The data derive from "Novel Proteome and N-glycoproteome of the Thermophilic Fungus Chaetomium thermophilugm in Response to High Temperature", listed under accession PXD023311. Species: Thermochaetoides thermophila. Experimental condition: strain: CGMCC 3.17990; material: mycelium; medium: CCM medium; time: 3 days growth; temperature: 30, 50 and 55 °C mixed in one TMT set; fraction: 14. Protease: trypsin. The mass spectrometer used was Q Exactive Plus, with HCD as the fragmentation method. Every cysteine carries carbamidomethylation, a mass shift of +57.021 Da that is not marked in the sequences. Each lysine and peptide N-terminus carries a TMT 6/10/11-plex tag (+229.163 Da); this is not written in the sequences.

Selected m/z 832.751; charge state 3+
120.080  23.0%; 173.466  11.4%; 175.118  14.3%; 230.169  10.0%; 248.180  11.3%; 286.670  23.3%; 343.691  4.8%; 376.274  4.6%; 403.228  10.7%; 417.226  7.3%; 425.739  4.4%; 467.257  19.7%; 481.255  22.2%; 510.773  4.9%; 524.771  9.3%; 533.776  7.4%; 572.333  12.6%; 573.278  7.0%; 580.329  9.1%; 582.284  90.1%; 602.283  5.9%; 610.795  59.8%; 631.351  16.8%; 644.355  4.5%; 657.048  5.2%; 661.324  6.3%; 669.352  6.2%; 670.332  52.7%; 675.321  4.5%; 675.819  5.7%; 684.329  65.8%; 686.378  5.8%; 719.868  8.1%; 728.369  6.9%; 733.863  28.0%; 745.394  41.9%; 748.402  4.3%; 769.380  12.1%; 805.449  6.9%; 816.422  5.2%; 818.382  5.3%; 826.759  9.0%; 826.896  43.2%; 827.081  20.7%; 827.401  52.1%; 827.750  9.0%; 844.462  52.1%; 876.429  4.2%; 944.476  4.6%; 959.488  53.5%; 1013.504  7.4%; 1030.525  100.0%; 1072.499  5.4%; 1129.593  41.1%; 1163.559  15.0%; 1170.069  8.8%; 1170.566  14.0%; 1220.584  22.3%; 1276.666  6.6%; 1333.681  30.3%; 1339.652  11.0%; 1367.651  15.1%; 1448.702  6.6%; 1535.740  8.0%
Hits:
1. RADNFQSN[+0.9840]GFVADVNSQQIR | 99%
Modifications: deamidation on N8
Theoretical neutral mass: 2495.2356 Da
Share of listed intensity explained: 82%
Backbone bonds with an ion: 14 of 19
From protein: lytic cellulose monooxygenase (C4-dehydrogenating) (CTHT_0007530, G0RYQ6)
Precursor neutral mass: 2495.231 Da
Residues whose order the peaks leave open: R1-D3, S16-I19
Peak assignments: 120.080 = imm F, 175.118 = y_1+, 230.169 = whole tag, 286.670 = b_3++, 343.691 = b_4++, 417.226 = b_5++, 481.255 = b_6++, 524.771 = b_7++, 572.333 = b_3+, 573.278 = b_8-H2O++, 582.284 = b_8++, 602.283 = b_9-NH3++, 610.795 = b_9++, 631.351 = y_5+, 669.352 = b_4-NH3+, 675.321 = b_10-H2O++, 675.819 = b_10-NH3++, 684.329 = b_10++, 686.378 = b_4+, 728.369 = y_6-NH3+, 733.863 = b_11++, 745.394 = y_6+, 769.380 = b_12++, 816.422 = b_5-NH3+, 818.382 = b_13-NH3++, 826.896 = b_13++, 827.081 = p-NH3+++, 827.401 = b_13++ isotope, 844.462 = y_7+, 876.429 = b_14++, 944.476 = b_6-NH3+, 959.488 = y_8+, 1013.504 = y_9-NH3+, 1030.525 = y_9+, 1129.593 = y_10+, 1163.559 = b_8+, 1220.584 = b_9+, 1276.666 = y_11+, 1333.681 = y_12+, 1339.652 = a_10+, 1367.651 = b_10+, 1448.702 = y_13+, 1535.740 = y_14+